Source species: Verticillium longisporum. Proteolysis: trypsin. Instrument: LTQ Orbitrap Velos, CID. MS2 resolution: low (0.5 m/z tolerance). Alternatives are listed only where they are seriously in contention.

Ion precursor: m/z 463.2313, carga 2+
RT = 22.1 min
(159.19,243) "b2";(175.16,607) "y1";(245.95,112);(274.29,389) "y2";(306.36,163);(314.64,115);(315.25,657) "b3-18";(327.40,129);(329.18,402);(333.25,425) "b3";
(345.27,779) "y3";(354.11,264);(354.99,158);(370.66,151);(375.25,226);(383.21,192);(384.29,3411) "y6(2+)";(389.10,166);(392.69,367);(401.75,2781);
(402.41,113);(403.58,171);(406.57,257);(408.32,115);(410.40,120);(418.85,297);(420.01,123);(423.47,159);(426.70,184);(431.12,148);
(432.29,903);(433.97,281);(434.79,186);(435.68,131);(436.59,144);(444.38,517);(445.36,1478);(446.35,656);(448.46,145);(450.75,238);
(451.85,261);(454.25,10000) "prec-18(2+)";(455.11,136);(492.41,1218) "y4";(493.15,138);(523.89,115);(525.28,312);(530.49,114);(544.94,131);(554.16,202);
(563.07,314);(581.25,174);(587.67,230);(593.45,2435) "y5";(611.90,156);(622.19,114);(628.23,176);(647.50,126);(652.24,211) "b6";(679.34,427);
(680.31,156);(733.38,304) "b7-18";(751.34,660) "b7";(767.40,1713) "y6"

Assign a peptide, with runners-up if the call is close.
GTC(pam)TFAVR, probable, 90%

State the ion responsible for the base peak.
The peak at m/z 454.25 is assigned to prec-18(2+), which represents the whole peptide after loss of water.

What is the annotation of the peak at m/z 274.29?
The signal at m/z 274.29 is annotated y2: the last 2 residues (VR), charge 1+.